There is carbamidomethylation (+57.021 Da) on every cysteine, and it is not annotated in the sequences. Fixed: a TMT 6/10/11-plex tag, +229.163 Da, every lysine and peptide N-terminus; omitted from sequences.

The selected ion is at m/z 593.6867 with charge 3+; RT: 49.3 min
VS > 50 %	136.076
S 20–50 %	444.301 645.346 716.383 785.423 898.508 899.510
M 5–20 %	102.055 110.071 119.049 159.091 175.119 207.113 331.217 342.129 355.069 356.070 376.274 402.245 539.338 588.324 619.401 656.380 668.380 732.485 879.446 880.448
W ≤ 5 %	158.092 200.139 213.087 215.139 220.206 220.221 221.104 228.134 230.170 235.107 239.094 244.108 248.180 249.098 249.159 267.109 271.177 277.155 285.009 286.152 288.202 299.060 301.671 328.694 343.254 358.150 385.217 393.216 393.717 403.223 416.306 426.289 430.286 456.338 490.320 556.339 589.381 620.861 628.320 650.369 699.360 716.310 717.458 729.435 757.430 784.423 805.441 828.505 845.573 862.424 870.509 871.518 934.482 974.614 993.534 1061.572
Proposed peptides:
  LIYIIEHEYK, very high, 99%
Chemical formula: C80[13C]8H137N15[15N]2O21
Intensity explained: 33%
Backbone bonds with an ion: 9 of 9
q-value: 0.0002
Protein match: Type II secretion system F family protein (DQK91_13420, A0A6P1ZG46)
Species: Oceanidesulfovibrio marinus
Marked peaks:
376.274,y1 +K
539.338,y2 +Y
668.380,y3 +E
805.441,y4 +H
403.223,y4²⁺
934.482,y5 +E
343.254,b1 +L
456.338,b2 +I
619.401,b3 +Y
732.485,b4 +I
845.573,b5 +I
974.614,b6 +E
556.339,b7²⁺ +H
620.861,b8²⁺ +E
650.369,y3-H2O
102.055,imm E
110.071,imm H
136.076,imm Y
230.170,intact tag

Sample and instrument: This one is from Oceanidesulfovibrio marinus. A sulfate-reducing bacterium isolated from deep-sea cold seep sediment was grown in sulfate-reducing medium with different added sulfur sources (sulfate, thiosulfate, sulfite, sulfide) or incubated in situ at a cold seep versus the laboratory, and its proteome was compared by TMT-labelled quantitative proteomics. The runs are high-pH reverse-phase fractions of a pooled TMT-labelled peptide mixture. Sample conditions: run type: fraction series; strain: CS1; material: cells. Cleavage enzyme: trypsin. The mass spectrometer used was Q Exactive Plus, with HCD as the fragmentation method.